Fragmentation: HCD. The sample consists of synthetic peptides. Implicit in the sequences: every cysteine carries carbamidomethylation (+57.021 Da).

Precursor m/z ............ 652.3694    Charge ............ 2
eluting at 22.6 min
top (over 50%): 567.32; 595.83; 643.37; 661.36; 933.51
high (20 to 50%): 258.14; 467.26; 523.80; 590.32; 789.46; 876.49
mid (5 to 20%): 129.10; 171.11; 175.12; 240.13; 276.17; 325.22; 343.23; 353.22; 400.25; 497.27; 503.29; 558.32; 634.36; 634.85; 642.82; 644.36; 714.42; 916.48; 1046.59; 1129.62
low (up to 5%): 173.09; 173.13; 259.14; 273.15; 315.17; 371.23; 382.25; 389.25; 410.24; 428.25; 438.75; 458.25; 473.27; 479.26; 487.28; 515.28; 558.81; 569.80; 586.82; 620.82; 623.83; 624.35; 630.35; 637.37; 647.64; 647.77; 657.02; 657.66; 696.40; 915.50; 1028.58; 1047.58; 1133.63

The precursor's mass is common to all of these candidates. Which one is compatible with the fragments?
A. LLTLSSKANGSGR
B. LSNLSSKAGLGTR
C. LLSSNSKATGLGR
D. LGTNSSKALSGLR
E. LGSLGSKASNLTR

E

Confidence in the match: 0.99
Peaks accounted for: 171.11 is b2; 175.12 is y1; 240.13 is b3-H2O; 258.14 is b3; 259.14 is y2-NH3; 273.15 is GSK internal; 276.17 is y2; 315.17 is SNL internal; 343.23 is a4; 353.22 is b4-H2O; 371.23 is b4; 389.25 is y3; 400.25 is a5; 410.24 is b5-H2O; 428.25 is b5; 438.75 is y8^2+; 458.25 is b10^2+; 467.26 is y9^2+; 487.28 is a6; 497.27 is b6-H2O; 503.29 is y4; 515.28 is b6; 523.80 is y10^2+; 558.32 is y11-H2O^2+; 558.81 is y11-NH3^2+; 567.32 is y11^2+; 586.82 is y12-H2O^2+; 590.32 is y5; 595.83 is y12^2+; 661.36 is y6; 696.40 is b8-H2O; 714.42 is b8; 789.46 is y7; 876.49 is y8; 915.50 is b10; 916.48 is y9-NH3; 933.51 is y9; 1028.58 is b11; 1046.59 is y10; 1129.62 is b12; 1133.63 is y11